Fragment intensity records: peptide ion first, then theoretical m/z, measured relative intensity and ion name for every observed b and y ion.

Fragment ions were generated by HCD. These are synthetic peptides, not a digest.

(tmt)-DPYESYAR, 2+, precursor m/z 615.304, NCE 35
175.119 37 y1
246.156 3 y2
345.197 88 b1
409.219 3 y3
442.250 4 b2
443.209 2 y7^2+
496.251 21 y4
605.313 11 b3
625.294 4 y5
734.356 18 b4
788.357 3 y6
821.388 19 b5
885.410 100 y7
984.451 8 b6
1055.488 6 b7

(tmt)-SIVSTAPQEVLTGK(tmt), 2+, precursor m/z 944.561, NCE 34
317.202 32 b1
376.276 15 y1
430.286 60 b2
433.297 40 y2
529.355 64 b3
534.345 42 y3
550.829 6 y8^2+
586.348 1 y9^2+
616.387 36 b4
647.429 36 y4
717.434 46 b5
746.497 17 y5
788.472 83 b6
875.540 11 y6
885.524 2 b7
1003.599 5 y7
1013.583 5 b8
1100.651 100 y8
1142.625 13 b9
1171.688 24 y9
1241.694 11 b10
1272.736 13 y10
1354.778 7 b11
1359.768 29 y11
1455.826 4 b12
1458.837 13 y12
1571.921 4 y13

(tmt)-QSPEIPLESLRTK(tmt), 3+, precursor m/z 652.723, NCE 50
358.229 76 b1
376.276 55 y1
417.274 30 y5^2+
445.261 71 b2
477.323 37 y2
542.314 4 b3
586.864 8 y8^2+
633.424 4 y3
671.356 100 b4
756.453 20 y11^2+
784.440 23 b5
833.541 10 y5
962.583 4 y6
1075.667 3 y7
1172.720 31 y8
1285.804 3 y9
1511.899 3 y11

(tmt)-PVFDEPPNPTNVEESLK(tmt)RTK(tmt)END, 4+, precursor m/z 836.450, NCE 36
426.291 23 b2
516.975 2 y9^3+
559.989 3 y10^3+
573.360 14 b3
636.026 1 y12^3+
674.041 2 y13^3+
688.387 63 b4
734.388 6 y4
740.074 27 y15^3+
774.959 6 y9^2+
778.089 1 y16^3+
810.439 4 y17^3+
817.429 100 b5
835.436 3 y5
836.788 5 b18^3+
839.480 6 y10^2+
842.790 11 y18^3+
904.002 10 y11^2+
914.482 4 b6
953.536 7 y12^2+
1010.557 16 y13^2+
1032.571 3 b21^3+
1061.081 9 y14^2+
1109.608 40 y15^2+
1125.578 10 b8
1166.629 9 y16^2+
1176.628 2 b17^2+
1215.156 13 y17^2+
1263.682 2 y18^2+

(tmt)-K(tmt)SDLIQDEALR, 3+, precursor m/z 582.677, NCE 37
175.119 38 y1
288.203 3 y2
294.218 5 b1^2+
337.734 3 b2^2+
359.240 16 y3
395.247 100 b3^2+
451.789 24 b4^2+
488.283 34 y4
508.331 22 b5^2+
572.361 12 b6^2+
587.428 1 b1
603.310 9 y5
629.874 55 b7^2+
694.395 32 b8^2+
729.914 21 b9^2+
731.368 13 y6
789.487 4 b3
844.452 8 y7
902.571 4 b4
957.536 23 y8
1015.655 3 b5
1072.563 2 y9
1159.595 7 y10

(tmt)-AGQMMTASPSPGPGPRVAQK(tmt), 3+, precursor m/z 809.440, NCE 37
301.207 68 b1
358.229 44 b2
376.276 52 y1
486.287 100 b3
504.334 24 y2
541.338 12 y8^2+
575.371 48 y3
617.328 80 b4
618.375 80 y10^2+
674.440 24 y4
710.417 76 y12^2+
748.368 68 b5
753.933 44 y13^2+
789.452 56 y14^2+
839.976 56 y15^2+
849.416 56 b6
876.940 8 b16^2+
905.496 64 y16^2+
920.453 48 b7
971.016 36 y17^2+
1007.485 64 b8
1035.045 28 y18^2+
1063.556 44 y19^2+
1081.668 8 y8
1191.570 24 b10
1235.742 24 y10
1419.827 24 y12
1506.859 16 y13

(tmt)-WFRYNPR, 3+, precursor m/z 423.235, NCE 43
136.589 3 y2^2+
175.119 100 y1
272.172 95 y2
353.193 5 y5^2+
360.213 47 b3^2+
386.215 31 y3
416.250 73 b1
426.727 17 y6^2+
441.745 5 b4^2+
498.766 15 b5^2+
549.278 46 y4
563.318 24 b2

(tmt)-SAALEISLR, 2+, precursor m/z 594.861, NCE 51
175.119 70 y1
288.203 8 y2
317.202 30 b1
375.235 6 y3
388.239 51 b2
459.276 100 b3
488.319 13 y4
572.361 52 b4
617.362 2 y5
701.403 39 b5
730.446 2 y6
801.483 1 y7
814.487 2 b6
872.520 1 y8

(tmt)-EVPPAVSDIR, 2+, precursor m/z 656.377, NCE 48
175.119 58 y1
288.203 100 y2
359.213 80 b1
403.230 2 y3
458.281 33 b2
490.262 1 y4
555.334 6 b3
589.330 2 y5
660.367 3 y6
723.424 5 b5
757.420 5 y7
854.473 7 y8
953.541 2 y9

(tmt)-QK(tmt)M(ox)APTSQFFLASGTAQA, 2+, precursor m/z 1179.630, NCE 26
218.114 20 y2
289.151 10 y3
358.229 6 b1
447.220 12 y5
534.252 32 y6
605.289 25 y7
718.373 15 y8
747.413 22 b9^2+
820.947 46 b10^2+
862.522 8 b3
865.441 8 y9
877.489 76 b11^2+
913.008 100 b12^2+
933.559 25 b4
956.524 48 b13^2+
985.034 13 b14^2+
1035.558 56 b15^2+
1071.077 51 b16^2+
1131.660 7 b6
1135.106 72 b17^2+
1346.750 11 b8
1493.819 7 b9